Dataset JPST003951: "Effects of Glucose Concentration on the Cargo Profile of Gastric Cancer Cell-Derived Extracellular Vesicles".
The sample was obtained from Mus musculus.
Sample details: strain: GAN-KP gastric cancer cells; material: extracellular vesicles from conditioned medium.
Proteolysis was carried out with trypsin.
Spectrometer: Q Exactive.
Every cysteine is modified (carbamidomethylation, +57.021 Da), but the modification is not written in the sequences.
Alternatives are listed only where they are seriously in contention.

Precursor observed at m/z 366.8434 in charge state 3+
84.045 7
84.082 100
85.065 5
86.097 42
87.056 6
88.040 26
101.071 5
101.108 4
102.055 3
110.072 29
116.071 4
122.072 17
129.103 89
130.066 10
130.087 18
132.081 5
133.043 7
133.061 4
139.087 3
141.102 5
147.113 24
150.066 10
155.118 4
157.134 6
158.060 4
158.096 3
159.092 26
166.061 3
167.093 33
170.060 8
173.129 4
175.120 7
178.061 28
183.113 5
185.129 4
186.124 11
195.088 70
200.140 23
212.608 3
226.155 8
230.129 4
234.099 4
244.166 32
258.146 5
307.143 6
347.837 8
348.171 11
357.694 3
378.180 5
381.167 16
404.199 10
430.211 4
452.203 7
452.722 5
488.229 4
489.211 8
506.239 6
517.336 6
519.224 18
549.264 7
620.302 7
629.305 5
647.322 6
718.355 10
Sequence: GHWAKDCPK (99%)
Modified residues: only the fixed ones; Calculated monoisotopic mass: 1097.5076 Da; Explained intensity: 65%; Bond coverage: 8 of 8; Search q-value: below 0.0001; Observed mass: 1097.508 Da
Marked peaks:
84.045 7 unassigned
84.082 100 K-NH3 immonium
85.065 5 unassigned
86.097 42 unassigned
87.056 6 unassigned
88.040 26 D immonium
101.071 5 unassigned
101.108 4 K immonium
102.055 3 unassigned
110.072 29 H immonium
116.071 4 unassigned
122.072 17 unassigned
129.103 89 y1-H2O
130.066 10 unassigned
130.087 18 y1-NH3
132.081 5 unassigned
133.043 7 C(cam) immonium
133.061 4 unassigned
139.087 3 unassigned
141.102 5 unassigned
147.113 24 y1
150.066 10 unassigned
155.118 4 unassigned
157.134 6 unassigned
158.060 4 unassigned
158.096 3 unassigned
159.092 26 W immonium
166.061 3 unassigned
167.093 33 a2
170.060 8 unassigned
173.129 4 unassigned
175.120 7 unassigned
178.061 28 unassigned
183.113 5 unassigned
185.129 4 unassigned
186.124 11 unassigned
195.088 70 b2
200.140 23 unassigned
212.608 3 unassigned
226.155 8 y2-H2O
230.129 4 unassigned
234.099 4 unassigned
244.166 32 y2
258.146 5 unassigned
307.143 6 unassigned
347.837 8 y8+++
348.171 11 b6++
357.694 3 unassigned
378.180 5 unassigned
381.167 16 b3
404.199 10 y3
430.211 4 unassigned
452.203 7 b4
452.722 5 y7++
488.229 4 unassigned
489.211 8 unassigned
506.239 6 unassigned
517.336 6 unassigned
519.224 18 y4
549.264 7 unassigned
620.302 7 unassigned
629.305 5 y5-H2O
647.322 6 y5
718.355 10 y6